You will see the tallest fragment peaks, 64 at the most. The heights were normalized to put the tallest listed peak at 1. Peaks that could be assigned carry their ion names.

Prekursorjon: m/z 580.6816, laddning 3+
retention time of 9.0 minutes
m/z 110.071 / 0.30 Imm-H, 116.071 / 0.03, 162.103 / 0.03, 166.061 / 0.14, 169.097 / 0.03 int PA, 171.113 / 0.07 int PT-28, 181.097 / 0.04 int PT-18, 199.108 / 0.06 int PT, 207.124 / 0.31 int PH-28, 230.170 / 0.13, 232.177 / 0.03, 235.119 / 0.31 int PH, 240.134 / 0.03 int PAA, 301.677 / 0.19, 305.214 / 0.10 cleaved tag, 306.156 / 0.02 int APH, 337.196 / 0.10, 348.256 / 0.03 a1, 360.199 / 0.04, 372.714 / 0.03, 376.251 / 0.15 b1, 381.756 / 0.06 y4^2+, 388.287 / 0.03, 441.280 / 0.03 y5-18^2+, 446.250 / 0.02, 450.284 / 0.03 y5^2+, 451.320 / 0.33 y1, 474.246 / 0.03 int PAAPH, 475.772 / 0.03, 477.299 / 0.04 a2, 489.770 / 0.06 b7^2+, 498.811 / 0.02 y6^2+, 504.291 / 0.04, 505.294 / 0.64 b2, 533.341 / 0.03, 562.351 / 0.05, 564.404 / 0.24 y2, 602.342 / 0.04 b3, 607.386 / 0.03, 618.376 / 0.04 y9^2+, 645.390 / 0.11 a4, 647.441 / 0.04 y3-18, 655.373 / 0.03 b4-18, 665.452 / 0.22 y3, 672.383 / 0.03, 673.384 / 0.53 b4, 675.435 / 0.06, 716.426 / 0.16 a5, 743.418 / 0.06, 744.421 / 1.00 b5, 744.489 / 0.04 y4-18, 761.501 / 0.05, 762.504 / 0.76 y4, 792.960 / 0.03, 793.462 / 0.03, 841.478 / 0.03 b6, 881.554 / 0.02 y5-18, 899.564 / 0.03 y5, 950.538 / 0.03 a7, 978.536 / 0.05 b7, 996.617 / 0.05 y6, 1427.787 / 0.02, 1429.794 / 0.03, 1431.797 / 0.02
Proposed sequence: [TMTpro]-AEPAAPHPTLK[TMTpro]
Chance of being right: 99%
PTMs: a TMTpro tag on the N-terminus and a TMTpro tag on K11
Chemical formula: C67[13C]14H132N16[15N]4O21
Calculated monoisotopic mass: 1739.0227 Da
Precursor error: +0.2 ppm
Matched intensity: 83%
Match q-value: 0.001
From protein: Transcriptional repressor p66 alpha (Gatad2a, Q8CHY6)
Residues: 486-496
Species: Mus musculus
Observed mass: 1739.023 Da

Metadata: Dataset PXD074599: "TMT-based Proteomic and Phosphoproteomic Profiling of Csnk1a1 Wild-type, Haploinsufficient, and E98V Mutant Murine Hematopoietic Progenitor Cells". Sample source (organism): Mus musculus. The study profiles the proteome and phosphoproteome of murine hematopoietic progenitor cells carrying different Csnk1a1 genotypes: wild type, heterozygous floxed, Cre-excised haploinsufficient (modelling del(5q) MDS) and the E98V point mutant. All genotypes were multiplexed with TMTpro 16-plex labelling, and the pooled peptides were high-pH fractionated, with phosphopeptides enriched for the phosphoproteome. Conditions of this sample: material: hematopoietic progenitor cells; extract: total proteome; mixed genotypes: Csnk1a1 wild type, heterozygous floxed, haploinsufficient, E98V mutant; fraction: 28. The digestion used trypsin. MS/MS on Orbitrap Exploris 480, fragmentation by HCD.